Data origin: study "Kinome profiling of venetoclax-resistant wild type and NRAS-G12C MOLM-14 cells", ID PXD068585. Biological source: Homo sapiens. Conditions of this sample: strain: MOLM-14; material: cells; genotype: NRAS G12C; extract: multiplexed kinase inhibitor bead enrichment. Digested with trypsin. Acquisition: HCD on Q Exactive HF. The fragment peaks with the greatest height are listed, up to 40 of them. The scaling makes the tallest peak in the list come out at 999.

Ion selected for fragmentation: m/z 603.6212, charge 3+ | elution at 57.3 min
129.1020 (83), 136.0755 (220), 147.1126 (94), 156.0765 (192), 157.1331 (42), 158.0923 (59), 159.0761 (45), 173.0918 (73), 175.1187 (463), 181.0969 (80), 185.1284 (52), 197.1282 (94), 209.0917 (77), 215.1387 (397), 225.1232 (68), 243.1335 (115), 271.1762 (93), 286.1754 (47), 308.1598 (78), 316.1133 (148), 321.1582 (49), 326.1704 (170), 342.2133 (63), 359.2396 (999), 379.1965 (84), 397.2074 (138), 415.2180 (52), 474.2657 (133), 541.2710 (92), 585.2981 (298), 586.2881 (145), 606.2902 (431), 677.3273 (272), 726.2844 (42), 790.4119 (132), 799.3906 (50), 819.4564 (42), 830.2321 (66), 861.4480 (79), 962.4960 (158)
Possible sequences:
* EPPC[Carbamidomethyl]NQYTGTTTALQK (tentative, 60%)
Measured neutral mass: 1807.842 Da
Fragment matches: 129.1020: y1-18 | 136.0755: imm(Y) | 147.1126: y1 | 209.0917: b2-18 | 726.2844: b6 | 819.4564: y8